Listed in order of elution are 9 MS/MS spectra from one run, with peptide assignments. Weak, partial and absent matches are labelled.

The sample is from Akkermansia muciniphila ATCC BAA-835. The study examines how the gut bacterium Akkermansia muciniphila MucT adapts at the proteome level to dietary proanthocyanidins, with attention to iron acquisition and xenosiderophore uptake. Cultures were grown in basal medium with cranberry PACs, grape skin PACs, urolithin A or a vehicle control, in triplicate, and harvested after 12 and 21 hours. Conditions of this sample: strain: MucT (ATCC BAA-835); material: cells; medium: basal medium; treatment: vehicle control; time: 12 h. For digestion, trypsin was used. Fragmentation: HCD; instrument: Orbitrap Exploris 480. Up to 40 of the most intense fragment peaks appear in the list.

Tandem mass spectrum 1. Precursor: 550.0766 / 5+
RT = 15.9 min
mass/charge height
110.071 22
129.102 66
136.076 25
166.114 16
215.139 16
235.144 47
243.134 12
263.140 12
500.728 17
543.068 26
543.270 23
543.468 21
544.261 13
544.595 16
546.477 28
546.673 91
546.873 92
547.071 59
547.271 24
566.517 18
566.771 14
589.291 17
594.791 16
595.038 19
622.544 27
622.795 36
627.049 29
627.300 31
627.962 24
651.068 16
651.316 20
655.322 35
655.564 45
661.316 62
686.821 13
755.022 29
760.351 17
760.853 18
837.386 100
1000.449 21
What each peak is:
mz,ion
166.11,y2^2 +RR
589.29,y15^3
661.32,y17^3 +TD
755.02,y20^3 +SGH
546.48,prec-18^5
546.67,prec-17^5
110.07,Imm-H
136.08,Imm-Y
546.87,prec-17^5 13C
547.07,prec-17^5 13C2
547.27,prec-17^5 13C3
Top candidate: KLEISGHTDDVGSERYNQGLSERR
Match confidence: tentative
Other candidates: none

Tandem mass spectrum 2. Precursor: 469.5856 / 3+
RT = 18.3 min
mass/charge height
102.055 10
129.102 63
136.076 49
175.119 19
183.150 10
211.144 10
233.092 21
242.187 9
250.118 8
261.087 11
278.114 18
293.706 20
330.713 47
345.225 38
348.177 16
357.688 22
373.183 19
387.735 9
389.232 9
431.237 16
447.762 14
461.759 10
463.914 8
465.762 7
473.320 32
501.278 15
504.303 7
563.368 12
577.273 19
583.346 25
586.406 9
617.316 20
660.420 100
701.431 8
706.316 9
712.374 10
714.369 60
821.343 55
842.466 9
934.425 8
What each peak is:
mz,ion
175.12,y1 +R
345.23,y3 +AV
473.32,y4 +K
586.41,y5 +L
293.71,y5^2
701.43,y6 +D
577.27,b5
706.32,b6 +E
821.34,b7 +D
934.43,b8 +L
463.91,prec-17^3
102.06,Imm-E
Top candidate: RGFSEEDLKAVR
Match confidence: firm
Other candidates: none
Modified residues: none
Explained intensity: 27%
Taxon: Akkermansia muciniphila
Likely co-fragmented peptide: RTDKPNPLLKPWQQR, 4+, precursor 470.02. Ions: b3 373.18, y3 431.24, b4 501.28, y4 617.32, b6 712.37, y5 714.37, y6 842.47

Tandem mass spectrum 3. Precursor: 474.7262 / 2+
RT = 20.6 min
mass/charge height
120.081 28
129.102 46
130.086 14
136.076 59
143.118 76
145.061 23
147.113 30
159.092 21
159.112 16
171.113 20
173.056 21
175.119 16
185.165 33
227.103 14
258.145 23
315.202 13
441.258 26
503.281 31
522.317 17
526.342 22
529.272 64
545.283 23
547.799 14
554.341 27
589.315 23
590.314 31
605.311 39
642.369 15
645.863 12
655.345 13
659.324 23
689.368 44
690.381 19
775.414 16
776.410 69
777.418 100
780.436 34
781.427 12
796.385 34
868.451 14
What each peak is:
mz,ion
147.11,y1 +K
503.28,y4 +NIE
689.37,y5 +W
173.06,b2 +DG
129.10,y1-18
130.09,y1-17
258.15,y2-18
145.06,a2
159.09,Imm-W
Top candidate: DGSWNIEK
Match confidence: firm
Other candidates: none
Modified residues: none
Explained intensity: 21%
Taxon: Akkermansia muciniphila
Likely co-fragmented peptide: VRGQIPELPQER, 3+, precursor 474.60. Ions: y1 175.12, b4 441.26, y4 529.27, b5 554.34, b7 780.44, y7 868.45

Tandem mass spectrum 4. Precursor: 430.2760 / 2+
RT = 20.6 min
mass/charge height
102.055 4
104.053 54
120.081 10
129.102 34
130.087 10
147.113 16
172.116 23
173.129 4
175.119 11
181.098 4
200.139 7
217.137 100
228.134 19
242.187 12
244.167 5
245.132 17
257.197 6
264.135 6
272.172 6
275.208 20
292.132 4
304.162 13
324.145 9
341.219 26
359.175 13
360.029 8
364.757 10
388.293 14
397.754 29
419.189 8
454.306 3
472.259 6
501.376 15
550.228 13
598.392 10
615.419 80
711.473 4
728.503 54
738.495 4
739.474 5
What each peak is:
mz,ion
147.11,y1 +K
275.21,y2 +K
388.29,y3 +L
501.38,y4 +L
615.42,y5 +N
728.50,y6 +L
364.76,y6^2
245.13,b2 +ML
359.18,b3 +N
472.26,b4 +L
129.10,y1-18
130.09,y1-17
257.20,y2-18
598.39,y5-17
711.47,y6-17
217.14,a2
200.14,internal LN-28
228.13,internal LN
242.19,internal LK
341.22,internal LNL
104.05,Imm-M
Top candidate: MLNLLKK
Match confidence: firm
Other candidates: none
Modified residues: none
Explained intensity: 76%
Taxon: Akkermansia muciniphila

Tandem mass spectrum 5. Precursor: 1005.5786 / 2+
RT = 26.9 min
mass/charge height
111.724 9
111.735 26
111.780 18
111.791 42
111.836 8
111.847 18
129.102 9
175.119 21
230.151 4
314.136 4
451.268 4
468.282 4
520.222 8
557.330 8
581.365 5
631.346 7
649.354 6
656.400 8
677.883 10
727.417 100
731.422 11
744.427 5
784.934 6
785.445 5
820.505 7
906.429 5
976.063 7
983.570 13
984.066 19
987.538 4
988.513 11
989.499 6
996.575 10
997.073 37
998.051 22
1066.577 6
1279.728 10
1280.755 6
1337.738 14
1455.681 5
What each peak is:
mz,ion
175.12,y1 +R
731.42,y6
988.51,y8 +QE
677.88,y11^2 +PIR
727.42,y12^2 +V
784.93,y13^2 +D
557.33,b5
656.40,b6 +V
1279.73,b11
1337.74,y11-17
996.58,prec-18^2
997.07,prec-17^2
230.15,internal TK
Top candidate: LVTKDVPIRQEWVGTLR
Match confidence: good
Other candidates: none
Modified residues: none
Explained intensity: 47%
Taxon: Akkermansia muciniphila

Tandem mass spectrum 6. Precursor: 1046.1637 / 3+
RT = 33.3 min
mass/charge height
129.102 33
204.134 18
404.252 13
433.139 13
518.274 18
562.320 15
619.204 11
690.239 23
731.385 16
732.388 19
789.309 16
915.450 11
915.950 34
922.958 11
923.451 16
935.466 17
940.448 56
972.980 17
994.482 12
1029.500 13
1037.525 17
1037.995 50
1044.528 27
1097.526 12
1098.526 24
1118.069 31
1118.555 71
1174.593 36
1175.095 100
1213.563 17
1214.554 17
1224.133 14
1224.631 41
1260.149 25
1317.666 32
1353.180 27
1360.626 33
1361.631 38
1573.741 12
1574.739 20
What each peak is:
mz,ion
940.45,y8
922.96,y16^2
1044.53,y19^2 +GSV
1174.59,y21^2 +LF
1224.13,y22^2 +V
433.14,b4
619.20,b6 +AD
690.24,b7 +A
789.31,b8 +V
Top candidate: ACEEADAVLFGSVGGPKWEHLPANEQPER
Match confidence: good
Other candidates: none
Modified residues: none
Explained intensity: 20%
Taxon: Akkermansia muciniphila
Likely co-fragmented peptide: FNKQNVFDYGWESASLGK, 2+, precursor 1045.51. Ions: y2 204.13, y4 404.25, b4 518.27, y6 562.32, b6 731.39, y10 1097.53, b10 1213.56

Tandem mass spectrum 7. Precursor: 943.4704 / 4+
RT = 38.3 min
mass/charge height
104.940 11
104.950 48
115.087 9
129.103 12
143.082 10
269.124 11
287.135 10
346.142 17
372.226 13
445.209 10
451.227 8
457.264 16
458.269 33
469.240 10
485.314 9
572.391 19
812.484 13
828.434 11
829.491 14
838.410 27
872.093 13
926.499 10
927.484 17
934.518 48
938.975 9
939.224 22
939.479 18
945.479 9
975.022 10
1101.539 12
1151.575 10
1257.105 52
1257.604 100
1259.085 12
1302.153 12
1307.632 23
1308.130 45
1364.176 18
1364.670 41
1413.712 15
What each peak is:
mz,ion
1257.11,y22^2
838.41,y22^3
1307.63,y23^2 +T
872.09,y23^3
1364.18,y24^2 +L
1413.71,y25^2 +V
143.08,b2 +AA
287.14,b4 +GS
945.48,b10
129.10,y1-18
269.12,b4-18
469.24,b6-18
1259.09,b25-17^2
115.09,a2
938.98,prec-18^4
939.22,prec-17^4
346.14,internal DMV
939.48,prec-17^4 13C
1257.60,y22^2 13C
1308.13,y23^2 13C
1364.67,y24^2 13C
Top candidate: AAGSLSIDMVVLTPDCYSPKHGAGYKNMLQSEFIK
Match confidence: tentative
Other candidates: none

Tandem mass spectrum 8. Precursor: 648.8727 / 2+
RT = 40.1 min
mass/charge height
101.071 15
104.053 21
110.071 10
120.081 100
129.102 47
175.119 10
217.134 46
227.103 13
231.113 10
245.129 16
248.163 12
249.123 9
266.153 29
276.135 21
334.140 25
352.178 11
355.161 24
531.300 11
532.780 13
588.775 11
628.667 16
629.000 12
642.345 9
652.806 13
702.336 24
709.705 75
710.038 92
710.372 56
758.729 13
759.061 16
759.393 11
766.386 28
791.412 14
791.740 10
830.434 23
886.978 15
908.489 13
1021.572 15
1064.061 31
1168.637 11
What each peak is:
mz,ion
248.16,y2 +TK
908.49,y7
1021.57,y8 +I
1168.64,y9 +F
129.10,y1-18
120.08,Imm-F
Top candidate: KFIFWLVDTK
Match confidence: good
Other candidates: none
Modified residues: none
Explained intensity: 21%
Taxon: Akkermansia muciniphila

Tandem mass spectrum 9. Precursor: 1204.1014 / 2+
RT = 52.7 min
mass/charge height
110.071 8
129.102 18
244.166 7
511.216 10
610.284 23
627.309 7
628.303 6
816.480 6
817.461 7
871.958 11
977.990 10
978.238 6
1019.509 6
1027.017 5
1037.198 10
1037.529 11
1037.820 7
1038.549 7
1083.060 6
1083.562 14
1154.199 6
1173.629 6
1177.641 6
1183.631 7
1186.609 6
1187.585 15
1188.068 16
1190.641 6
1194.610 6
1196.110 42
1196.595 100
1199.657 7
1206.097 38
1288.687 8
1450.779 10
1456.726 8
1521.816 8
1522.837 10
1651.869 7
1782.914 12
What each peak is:
mz,ion
816.48,y7
627.31,b6
511.22,b5-17
610.28,b6-17
Top candidate: QDLGNVMEAYEEVLSRLQNKA
Match confidence: tentative
Other candidates: none